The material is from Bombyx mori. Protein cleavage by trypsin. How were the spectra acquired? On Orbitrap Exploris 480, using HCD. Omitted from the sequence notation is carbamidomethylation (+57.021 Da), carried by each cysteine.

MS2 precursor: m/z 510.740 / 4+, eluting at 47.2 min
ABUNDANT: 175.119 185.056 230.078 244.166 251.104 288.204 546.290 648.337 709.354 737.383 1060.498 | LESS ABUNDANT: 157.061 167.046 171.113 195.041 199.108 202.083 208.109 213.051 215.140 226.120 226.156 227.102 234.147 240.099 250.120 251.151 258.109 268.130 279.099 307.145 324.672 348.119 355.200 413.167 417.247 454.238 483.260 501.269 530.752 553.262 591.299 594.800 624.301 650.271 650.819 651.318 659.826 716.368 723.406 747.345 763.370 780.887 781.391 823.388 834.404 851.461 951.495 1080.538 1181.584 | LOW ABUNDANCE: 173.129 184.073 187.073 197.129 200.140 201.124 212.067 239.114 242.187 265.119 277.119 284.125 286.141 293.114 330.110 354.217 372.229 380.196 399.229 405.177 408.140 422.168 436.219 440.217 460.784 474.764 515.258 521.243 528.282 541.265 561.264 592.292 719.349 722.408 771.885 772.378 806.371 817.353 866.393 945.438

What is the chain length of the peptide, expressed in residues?
Peptide length = 16 residues.

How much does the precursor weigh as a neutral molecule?
By the relation M = (m/z − 1.00728) × 4, M is 2038.931 Da.

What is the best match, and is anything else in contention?
SNDYELHTEKNYEEIR
Posterior probability: 99%

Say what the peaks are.
175.119	y1+
184.073	b2-H2O+
185.056	b2-NH3+
202.083	b2+
288.204	y2+
380.196	int(ELH)
408.140	int(DYE)
417.247	y3+
440.217	y10+++
528.282	y4-H2O+
546.290	y4+
591.299	y9++
650.819	y10-H2O++
651.318	y10-NH3++
659.826	y10++
709.354	y5+
716.368	y11++
771.885	y12-H2O++
772.378	y12-NH3++
780.887	y12++
781.391	y12++ iso1
806.371	y6-NH3+
951.495	y7+
1080.538	y8+
1181.584	y9+
Another precursor seems to contribute: DNLKPEGEFEQPK, charge 3, m/z 510.92; its peaks: b2+ 230.078, y2+ 244.166, y4+ 501.269, y5+ 648.337, y7+ 834.404, y9+ 1060.498